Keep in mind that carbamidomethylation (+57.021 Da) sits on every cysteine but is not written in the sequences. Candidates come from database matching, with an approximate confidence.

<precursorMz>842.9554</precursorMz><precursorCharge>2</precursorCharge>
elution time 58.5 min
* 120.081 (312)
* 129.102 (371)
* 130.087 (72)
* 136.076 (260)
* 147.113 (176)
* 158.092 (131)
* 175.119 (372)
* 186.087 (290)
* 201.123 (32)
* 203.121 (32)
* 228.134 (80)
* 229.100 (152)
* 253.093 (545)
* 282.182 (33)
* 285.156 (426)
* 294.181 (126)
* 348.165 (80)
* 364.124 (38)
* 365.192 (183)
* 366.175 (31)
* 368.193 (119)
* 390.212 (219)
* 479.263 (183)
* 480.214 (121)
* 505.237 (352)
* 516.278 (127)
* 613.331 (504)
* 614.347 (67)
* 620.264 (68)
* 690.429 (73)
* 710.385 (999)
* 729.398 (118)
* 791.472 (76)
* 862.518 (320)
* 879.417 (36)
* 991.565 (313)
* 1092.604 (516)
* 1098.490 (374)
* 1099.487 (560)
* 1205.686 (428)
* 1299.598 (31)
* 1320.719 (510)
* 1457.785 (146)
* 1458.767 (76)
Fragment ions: 175.119 -> y1; 690.429 -> y6; 791.472 -> y7; 862.518 -> y8; 991.565 -> y9; 1092.604 -> y10; 1205.686 -> y11; 1320.719 -> y12; 1457.785 -> y13; 729.398 -> y13++; 228.134 -> b2; 365.192 -> b3; 480.214 -> b4; 158.092 -> y1-NH3; 348.165 -> b3-NH3; 366.175 -> internal-HDL; 120.081 -> F immonium
Match: VQHDLTEATGLVVFR
ID confidence: secure, 99%
Modifications: none | Calculated mass: 1683.8944 Da | Error: +1.1 ppm | Matched intensity: 38% | Cleavages seen: 9 of 14 | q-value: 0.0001 | Observed mass: 1683.896 Da | Stretches of unproven order: V1-Q2, G10-F14

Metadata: Derived from Arabidopsis thaliana. Liquid-grown seedling roots treated with NAA; DTSSP crosslinking, microsome solubilisation in CHAPS, anti-GFP magnetic bead co-IP; short SDS-PAGE, in-gel trypsin digestion; C18 nanoLC 60 min gradient, Q Exactive HF, top-12 HCD. Conditions of this sample: strain: Col-0; material: roots; treatment: naphthyl acetic acid; dose: 5 µM; time: 3 days after treatment (17 days growth); medium: 0.3x Murashige and Skoog, 1% sucrose, liquid; extract: anti-GFP co-immunoprecipitation of crosslinked microsomes. The digesting enzyme was trypsin.